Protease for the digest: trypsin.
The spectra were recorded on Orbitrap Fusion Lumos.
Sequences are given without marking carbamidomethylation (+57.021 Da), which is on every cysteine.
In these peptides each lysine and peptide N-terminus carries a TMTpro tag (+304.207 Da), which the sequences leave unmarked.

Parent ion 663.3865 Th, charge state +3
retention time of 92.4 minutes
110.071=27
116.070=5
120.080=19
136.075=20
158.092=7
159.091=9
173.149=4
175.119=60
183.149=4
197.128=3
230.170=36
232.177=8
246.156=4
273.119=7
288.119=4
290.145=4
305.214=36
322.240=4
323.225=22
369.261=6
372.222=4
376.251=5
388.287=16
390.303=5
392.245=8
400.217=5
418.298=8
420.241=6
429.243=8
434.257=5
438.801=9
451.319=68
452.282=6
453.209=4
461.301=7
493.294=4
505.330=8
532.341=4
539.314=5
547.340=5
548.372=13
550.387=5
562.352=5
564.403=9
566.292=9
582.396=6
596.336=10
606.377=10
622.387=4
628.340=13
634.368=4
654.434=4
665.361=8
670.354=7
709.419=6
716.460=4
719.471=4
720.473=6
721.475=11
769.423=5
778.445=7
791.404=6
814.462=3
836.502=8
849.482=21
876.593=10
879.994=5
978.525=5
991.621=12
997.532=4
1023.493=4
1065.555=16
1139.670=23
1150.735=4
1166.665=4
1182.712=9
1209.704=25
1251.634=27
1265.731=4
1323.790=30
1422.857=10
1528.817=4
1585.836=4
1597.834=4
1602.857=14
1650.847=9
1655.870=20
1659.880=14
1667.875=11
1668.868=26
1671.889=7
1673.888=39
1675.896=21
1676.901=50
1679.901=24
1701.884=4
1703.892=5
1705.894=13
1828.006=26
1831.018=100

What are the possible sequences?
KWSEALVLYDR
Certainty: high, 99%

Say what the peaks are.
136.075 [imm Y] | 158.092 [y1-NH3+] | 159.091 [imm W] | 175.119 [y1+] | 273.119 [y2-NH3+] | 288.119 [int SEA] | 290.145 [y2+] | 305.214 [intact tag] | 369.261 [b1++] | 453.209 [y3+] | 566.292 [y4+] | 665.361 [y5+] | 778.445 [y6+] | 849.482 [y7+] | 978.525 [y8+] | 1065.555 [y9+] | 1139.670 [b4+] | 1251.634 [y10+] | 1323.790 [b6+] | 1422.857 [b7+]

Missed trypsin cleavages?
1, on the C-terminal side of K1.

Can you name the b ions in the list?
b1, b4, b6 and b7.